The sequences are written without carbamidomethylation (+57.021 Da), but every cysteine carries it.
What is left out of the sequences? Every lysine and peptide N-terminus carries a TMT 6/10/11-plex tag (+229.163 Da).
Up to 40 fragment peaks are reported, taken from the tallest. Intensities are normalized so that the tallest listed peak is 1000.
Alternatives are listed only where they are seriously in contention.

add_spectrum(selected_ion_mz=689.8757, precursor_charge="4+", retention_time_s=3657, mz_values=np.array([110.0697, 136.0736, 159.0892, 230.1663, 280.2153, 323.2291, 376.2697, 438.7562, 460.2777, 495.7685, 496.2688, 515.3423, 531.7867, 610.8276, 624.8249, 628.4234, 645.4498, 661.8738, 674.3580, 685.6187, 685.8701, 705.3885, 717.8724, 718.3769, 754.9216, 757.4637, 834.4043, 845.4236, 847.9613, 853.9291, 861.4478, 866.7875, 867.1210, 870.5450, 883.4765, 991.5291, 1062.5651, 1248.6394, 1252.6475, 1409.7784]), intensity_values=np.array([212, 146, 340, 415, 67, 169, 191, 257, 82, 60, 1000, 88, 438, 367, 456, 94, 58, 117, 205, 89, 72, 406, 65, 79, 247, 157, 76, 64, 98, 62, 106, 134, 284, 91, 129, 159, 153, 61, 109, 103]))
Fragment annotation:
376.27 → y1 +K
645.45 → y3 +LR
323.23 → y3^2+
661.87 → y9^2+
1409.78 → y10 +S
705.39 → y10^2+
754.92 → y11^2+ +V
847.96 → y12^2+ +W
883.48 → y13^2+ +A
438.76 → b4^2+
991.53 → b5 +D
496.27 → b5^2+
1062.57 → b6 +A
531.79 → b6^2+
1248.64 → b7 +W
624.82 → b7^2+
674.36 → b8^2+ +V
717.87 → b9^2+ +S
853.93 → b12^2+ +NGT
515.34 → y2-17
628.42 → y3-17
757.46 → y4-17
870.55 → y5-17
685.62 → precursor-17^4+
136.07 → Imm-Y
159.09 → Imm-W
230.17 → cleaved tag
685.87 → precursor-17^4+ iso1
718.38 → b9^2+ iso1
Proposed peptide: KSSDDAWVSNGTYLELRK, high, 99%
PTMs: only the fixed ones
Calculated mass: 2755.5113 Da
Explained intensity: 79%
Bond coverage: 9 of 17
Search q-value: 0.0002
Precursor neutral mass: 2755.474 Da
Order not shown by the fragments: K1-D4, N10-T12, Y13-E15, L16-R17

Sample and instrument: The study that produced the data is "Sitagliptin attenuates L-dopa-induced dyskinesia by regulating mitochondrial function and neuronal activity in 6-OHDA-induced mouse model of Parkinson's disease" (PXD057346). organism=Mus musculus. Recorded for this sample: run type: fraction series; material: striatum; mixed conditions: vehicle + L-dopa and sitagliptin + L-dopa; fraction: fraction 11. Proteolysis was carried out with trypsin. Measured on Orbitrap Exploris 240 (HCD).